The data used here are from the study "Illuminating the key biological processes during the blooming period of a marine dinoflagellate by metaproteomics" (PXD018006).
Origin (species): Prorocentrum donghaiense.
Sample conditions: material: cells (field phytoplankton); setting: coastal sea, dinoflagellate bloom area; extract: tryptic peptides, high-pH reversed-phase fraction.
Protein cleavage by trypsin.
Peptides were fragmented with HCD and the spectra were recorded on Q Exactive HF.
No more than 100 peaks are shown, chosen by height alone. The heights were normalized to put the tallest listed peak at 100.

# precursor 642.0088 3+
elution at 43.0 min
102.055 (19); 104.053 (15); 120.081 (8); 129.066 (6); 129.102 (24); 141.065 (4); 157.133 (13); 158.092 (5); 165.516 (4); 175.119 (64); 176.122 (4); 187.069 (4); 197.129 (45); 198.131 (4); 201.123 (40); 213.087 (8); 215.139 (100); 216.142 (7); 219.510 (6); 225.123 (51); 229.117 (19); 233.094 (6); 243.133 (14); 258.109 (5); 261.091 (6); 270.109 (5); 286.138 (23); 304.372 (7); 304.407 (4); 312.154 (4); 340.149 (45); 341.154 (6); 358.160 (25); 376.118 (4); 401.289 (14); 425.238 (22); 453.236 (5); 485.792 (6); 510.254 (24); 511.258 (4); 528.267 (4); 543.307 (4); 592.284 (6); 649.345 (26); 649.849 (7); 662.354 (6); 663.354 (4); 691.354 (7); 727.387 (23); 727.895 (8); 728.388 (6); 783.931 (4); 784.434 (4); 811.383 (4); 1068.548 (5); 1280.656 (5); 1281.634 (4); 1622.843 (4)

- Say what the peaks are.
  - 175.119: y1
- 401.289: y3
- 485.792: y8²⁺
- 543.307: y9²⁺
- 649.345: y11²⁺
- 727.387: y13²⁺
- 783.931: y14²⁺
- 243.133: b2
- 358.160: b3
- 528.267: b5
- 158.092: y1-NH3
- 1280.656: y11-NH3
- 225.123: b2-H2O
- 340.149: b3-H2O
- 453.236: b4-H2O
- 510.254: b5-H2O
- 102.055: a1
- 215.139: a2
- 197.129: internal VP
- 201.123: internal LD-CO
- 213.087: internal PD
- 229.117: internal LD
- 286.138: internal DIG
- 312.154: internal VPD
- 176.122: y1 M+1
- 198.131: internal VP M+1
- 216.142: a2 M+1
- 341.154: b3-H2O M+1
- 511.258: b5-H2O M+1
- 649.849: y11²⁺ M+1
- 727.895: y13²⁺ M+1
- 784.434: y14²⁺ M+1

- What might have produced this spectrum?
  ELDIGVPDDNGRLEILR (confident)

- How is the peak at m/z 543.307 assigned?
  The ion at m/z 543.307 is y9²⁺, corresponding to the last 9 residues (DNGRLEILR), charge 2+.

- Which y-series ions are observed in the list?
  y1, y3, y8, y9, y11, y13 and y14.